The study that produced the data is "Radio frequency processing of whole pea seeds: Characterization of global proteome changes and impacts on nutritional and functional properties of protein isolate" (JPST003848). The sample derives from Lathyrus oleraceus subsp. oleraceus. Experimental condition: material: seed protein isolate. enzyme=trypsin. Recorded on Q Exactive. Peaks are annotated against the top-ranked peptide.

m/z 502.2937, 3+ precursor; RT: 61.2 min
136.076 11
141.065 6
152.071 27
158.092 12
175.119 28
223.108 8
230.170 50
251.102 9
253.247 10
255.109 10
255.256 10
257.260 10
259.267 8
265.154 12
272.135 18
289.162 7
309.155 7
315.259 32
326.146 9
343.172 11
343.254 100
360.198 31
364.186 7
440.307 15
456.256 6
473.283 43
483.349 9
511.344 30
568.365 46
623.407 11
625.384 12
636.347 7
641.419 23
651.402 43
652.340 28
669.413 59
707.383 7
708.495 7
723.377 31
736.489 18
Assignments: none made
Best candidate: no confident match
Neutral mass: 1503.859 Da